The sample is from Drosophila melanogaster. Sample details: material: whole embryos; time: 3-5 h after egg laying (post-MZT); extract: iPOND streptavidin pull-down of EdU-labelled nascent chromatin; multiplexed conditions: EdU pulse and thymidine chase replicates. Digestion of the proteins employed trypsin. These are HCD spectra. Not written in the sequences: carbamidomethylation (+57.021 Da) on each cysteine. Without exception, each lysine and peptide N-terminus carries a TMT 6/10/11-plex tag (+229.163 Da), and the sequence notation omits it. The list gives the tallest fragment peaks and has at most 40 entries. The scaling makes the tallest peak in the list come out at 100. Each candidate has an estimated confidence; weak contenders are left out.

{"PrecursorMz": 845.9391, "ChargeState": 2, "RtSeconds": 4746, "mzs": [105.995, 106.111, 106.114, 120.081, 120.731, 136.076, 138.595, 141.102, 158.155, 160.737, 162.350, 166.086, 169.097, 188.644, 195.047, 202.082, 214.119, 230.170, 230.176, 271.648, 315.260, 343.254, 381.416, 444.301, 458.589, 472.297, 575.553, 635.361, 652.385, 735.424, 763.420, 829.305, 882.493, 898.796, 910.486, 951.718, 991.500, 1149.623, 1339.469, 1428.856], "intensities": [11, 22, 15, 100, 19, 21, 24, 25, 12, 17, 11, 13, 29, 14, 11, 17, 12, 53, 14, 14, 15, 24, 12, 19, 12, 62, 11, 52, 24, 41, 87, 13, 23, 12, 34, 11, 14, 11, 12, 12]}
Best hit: LEYQFFPASGGVF 99%
Mods: only the fixed ones; Chemical formula: C80[13C]4H116N15[15N]O21; Monoisotopic mass: 1689.8605 Da; Mass error: +1.8 ppm; Intensity explained: 66%; Bonds covered: 6 of 12; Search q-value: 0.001; Observed mass: 1689.864 Da; Order not fixed by the main ion series: F6-V12
Assignments:
120.081: imm(F)
763.420: b4
472.297: b2
230.170: cleaved tag
635.361: b3
735.424: a4
910.486: b5
169.097: int(PA)
141.102: int(PA-CO)
343.254: b1
882.493: a5
136.076: imm(Y)
444.301: a2
202.082: int(SGG)
315.260: a1
166.086: y1
214.119: int(GGV)